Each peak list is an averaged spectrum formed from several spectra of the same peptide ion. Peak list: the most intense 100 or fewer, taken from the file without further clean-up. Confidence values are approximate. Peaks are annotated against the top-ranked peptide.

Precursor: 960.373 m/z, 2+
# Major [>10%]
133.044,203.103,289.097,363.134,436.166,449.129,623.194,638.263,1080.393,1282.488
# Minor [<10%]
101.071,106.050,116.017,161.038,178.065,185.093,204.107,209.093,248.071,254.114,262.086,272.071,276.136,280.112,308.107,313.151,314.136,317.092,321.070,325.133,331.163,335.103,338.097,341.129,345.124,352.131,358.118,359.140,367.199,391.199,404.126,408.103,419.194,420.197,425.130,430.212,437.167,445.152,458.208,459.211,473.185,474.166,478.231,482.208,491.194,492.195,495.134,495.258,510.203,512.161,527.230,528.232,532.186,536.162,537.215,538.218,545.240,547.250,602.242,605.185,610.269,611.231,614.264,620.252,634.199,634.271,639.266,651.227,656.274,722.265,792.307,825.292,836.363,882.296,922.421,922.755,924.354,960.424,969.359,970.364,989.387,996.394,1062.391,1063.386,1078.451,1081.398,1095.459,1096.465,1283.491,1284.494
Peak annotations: 106.05 y1, 331.16 y3, 491.19 y4, 651.23 y5, 825.29 y7, 924.35 y8, 1282.49 y11, 203.10 b2, 363.13 b3, 510.20 b4, 638.26 b5, 836.36 b7, 996.39 b8, 1095.46 b9, 313.15 y3-H2O, 314.14 y3-NH3, 473.19 y4-H2O, 474.17 y4-NH3, 634.20 y5-NH3, 185.09 b2-H2O, 345.12 b3-H2O, 620.25 b5-H2O, 482.21 a4, 610.27 a5, 248.07 internal SC[+57.0215], 262.09 internal TC[+57.0215], 276.14 internal FQ, 280.11 internal C[+57.0215]F-CO, 289.10 internal C[+57.0215]Q, 308.11 internal C[+57.0215]F, 317.09 internal SSC[+57.0215]-H2O, 321.07 internal C[+57.0215]C[+57.0215], 335.10 internal SSC[+57.0215], 341.13 internal PTC[+57.0215]-H2O, 359.14 internal PTC[+57.0215], 408.10 internal SC[+57.0215]C[+57.0215], 436.17 internal C[+57.0215]FQ, 449.13 internal C[+57.0215]C[+57.0215]Q, 458.21 internal PTC[+57.0215]V, 495.13 internal SSC[+57.0215]C[+57.0215], 536.16 internal SC[+57.0215]C[+57.0215]Q, 537.22 internal TC[+57.0215]FQ, 545.24 internal PTC[+57.0215]VS, 101.07 immonium Q, 133.04 immonium C(cam), 204.11 b2 isotope, 437.17 internal C[+57.0215]FQ isotope, 459.21 internal PTC[+57.0215]V isotope, 538.22 internal TC[+57.0215]FQ isotope, 639.27 b5 isotope, 1096.47 b9 isotope, 1283.49 y11 isotope, 1284.49 y11 2nd isotope
Call: TTC[+57.0215]FQPTC[+57.0215]VSSC[+57.0215]C[+57.0215]QPS
Probability: 99%
Mods: carbamidomethylation on C3, carbamidomethylation on C8, carbamidomethylation on C12 and carbamidomethylation on C13
Molecular formula: C75H118N22O29S4
Calculated monoisotopic mass: 1918.7318 Da
Intensity explained: 71%
Bonds covered: 11 of 15

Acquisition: The origin of the sample is Homo sapiens. The data were collected using HCD fragmentation.